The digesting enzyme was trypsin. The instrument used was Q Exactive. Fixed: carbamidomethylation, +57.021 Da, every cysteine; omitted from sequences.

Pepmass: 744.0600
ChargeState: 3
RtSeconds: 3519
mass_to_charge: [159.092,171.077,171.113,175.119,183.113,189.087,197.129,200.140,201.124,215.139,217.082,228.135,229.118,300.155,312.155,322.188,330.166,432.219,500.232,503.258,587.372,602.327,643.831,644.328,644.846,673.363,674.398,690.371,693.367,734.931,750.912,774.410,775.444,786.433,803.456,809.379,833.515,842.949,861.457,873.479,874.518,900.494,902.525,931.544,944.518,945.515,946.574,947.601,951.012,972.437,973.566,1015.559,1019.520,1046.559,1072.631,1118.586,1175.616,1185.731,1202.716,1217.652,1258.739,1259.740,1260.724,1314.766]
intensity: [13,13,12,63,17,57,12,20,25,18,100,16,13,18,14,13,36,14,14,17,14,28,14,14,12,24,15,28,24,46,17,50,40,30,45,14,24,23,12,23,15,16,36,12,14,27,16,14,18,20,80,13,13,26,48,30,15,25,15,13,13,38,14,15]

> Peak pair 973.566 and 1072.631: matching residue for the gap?
They sit 99.065 apart, and that matches valine (V) (residue mass 99.068).

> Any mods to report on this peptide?
Nope.

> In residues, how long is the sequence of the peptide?
A total of 20 residues.

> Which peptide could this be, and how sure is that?
SELTDLADAELVAVIQVCKR [0.99]

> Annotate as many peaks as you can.
175.119 → y1
690.371 → y5
803.456 → y6
902.525 → y7
973.566 → y8
1072.631 → y9
1314.766 → y11
750.912 → y13^2
786.433 → y14^2
900.494 → y16^2
951.012 → y17^2
217.082 → b2
330.166 → b3
312.155 → b3-H2O
189.087 → a2
171.113 → VA internal
197.129 → LT-H2O internal
200.140 → QV-CO internal
201.124 → DL-CO internal
215.139 → LT internal
228.135 → QV internal
229.118 → DL internal
300.155 → DLA internal
Likely also present: GVLSPVHVDDVVAAVTAVAAADR, 3+, precursor 744.74. Ions: y4 432.219, y5 503.258, y6 602.327, y7 673.363, y8 774.410, y9 873.479, y10 944.518, y11 1015.559, b10 1019.520, b11 1118.586, b12 1217.652